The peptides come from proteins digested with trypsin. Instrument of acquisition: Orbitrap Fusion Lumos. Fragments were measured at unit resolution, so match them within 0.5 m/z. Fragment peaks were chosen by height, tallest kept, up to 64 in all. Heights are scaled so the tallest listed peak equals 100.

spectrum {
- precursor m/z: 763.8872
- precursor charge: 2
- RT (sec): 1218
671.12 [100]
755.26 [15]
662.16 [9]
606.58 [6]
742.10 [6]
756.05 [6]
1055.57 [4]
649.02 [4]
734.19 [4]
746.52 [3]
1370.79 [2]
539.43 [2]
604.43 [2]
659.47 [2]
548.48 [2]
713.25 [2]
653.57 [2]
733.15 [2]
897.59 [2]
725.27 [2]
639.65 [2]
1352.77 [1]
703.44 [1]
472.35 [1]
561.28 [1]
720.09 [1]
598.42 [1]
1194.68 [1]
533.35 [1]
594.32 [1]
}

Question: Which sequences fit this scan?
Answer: ADERGTGHVATVTGR - 0.99

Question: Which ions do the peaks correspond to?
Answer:
671.12 y13^2+
755.26 p-H2O^2+
662.16 y13-H2O^2+
606.58 y12^2+
1055.57 y11
604.43 y6
1352.77 b14
472.35 b4
533.35 y5

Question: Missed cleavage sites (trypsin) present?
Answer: n = 1; after R4.

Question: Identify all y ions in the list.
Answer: y5, y6, y11, y12 and y13.

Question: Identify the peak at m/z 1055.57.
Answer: The signal at m/z 1055.57 is annotated y11: the last 11 residues (GTGHVATVTGR), charge 1+.